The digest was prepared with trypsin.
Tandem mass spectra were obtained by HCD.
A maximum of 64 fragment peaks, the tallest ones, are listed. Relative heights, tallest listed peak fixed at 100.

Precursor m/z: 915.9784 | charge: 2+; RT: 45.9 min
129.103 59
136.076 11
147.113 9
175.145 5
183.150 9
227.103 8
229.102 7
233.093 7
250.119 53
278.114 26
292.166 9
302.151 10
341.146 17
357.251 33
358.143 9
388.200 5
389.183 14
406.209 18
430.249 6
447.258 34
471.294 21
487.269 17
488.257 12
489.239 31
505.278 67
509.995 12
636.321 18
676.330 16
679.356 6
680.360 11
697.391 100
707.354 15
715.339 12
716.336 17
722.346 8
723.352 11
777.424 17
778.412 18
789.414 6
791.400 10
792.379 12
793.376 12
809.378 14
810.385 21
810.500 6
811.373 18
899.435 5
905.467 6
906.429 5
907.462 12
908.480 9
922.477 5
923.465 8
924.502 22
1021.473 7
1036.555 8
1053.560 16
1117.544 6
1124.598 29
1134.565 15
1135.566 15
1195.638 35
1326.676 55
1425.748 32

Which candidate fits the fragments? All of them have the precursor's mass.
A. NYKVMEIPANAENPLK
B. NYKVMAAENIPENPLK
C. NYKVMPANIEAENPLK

(B)
The matched b and y ions number 12 for A, 17 for B and 11 for C.

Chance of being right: 0.99
Peak annotations: y1-H2O 129.103, immonium Y 136.076, y1 147.113, PE internal 227.103, a2 250.119, b2 278.114, YK internal 292.166, PEN internal 341.146, y3 357.251, b3-H2O 388.200, b3-NH3 389.183, b3 406.209, KVMA internal 430.249, y4 471.294, b4-H2O 487.269, b4-NH3 488.257, b4 505.278, b5 636.321, y6-NH3 680.360, y6 697.391, b6 707.354, y14 2+ 777.424, p-NH3 2+ 907.462, b9 1021.473, y9 1053.560, b10-NH3 1117.544, y10 1124.598, b10 1134.565, b10 M+1 1135.566, y11 1195.638, y12 1326.676, y13 1425.748